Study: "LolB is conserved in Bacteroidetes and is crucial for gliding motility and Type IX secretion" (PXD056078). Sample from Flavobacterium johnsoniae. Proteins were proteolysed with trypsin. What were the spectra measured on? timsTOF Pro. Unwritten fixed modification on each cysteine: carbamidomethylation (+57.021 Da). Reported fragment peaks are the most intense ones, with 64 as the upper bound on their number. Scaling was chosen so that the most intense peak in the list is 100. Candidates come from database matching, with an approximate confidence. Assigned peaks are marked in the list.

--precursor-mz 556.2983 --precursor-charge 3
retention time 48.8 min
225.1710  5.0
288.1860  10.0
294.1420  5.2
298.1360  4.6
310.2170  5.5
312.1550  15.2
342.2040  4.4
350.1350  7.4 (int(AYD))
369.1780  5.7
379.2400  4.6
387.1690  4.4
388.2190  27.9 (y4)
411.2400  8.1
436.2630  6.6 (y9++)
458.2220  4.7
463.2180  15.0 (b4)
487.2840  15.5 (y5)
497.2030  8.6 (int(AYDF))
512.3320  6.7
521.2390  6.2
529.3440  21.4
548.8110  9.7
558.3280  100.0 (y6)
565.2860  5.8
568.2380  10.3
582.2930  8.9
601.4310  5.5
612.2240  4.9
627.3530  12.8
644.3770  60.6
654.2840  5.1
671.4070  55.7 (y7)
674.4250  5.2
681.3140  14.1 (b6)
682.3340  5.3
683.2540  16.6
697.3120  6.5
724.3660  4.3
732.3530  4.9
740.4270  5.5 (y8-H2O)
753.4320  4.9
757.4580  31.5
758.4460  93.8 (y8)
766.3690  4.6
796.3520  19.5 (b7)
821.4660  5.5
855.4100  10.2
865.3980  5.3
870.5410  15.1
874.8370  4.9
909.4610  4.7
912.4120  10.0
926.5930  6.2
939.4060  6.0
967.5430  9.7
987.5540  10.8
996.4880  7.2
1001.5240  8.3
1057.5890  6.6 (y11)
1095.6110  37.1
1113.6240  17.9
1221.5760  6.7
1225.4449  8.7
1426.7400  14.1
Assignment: IAYDFADISIAVSGPK
Chance of being right: 99%
Modified residues: none; Formula: C77H119N17O24; Calculated mass: 1665.8614 Da; Matched intensity: 43%; Bonds covered: 9 of 15; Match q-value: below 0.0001; Neutral mass: 1665.873 Da; Order not shown by the fragments: I1-D4, S13-K16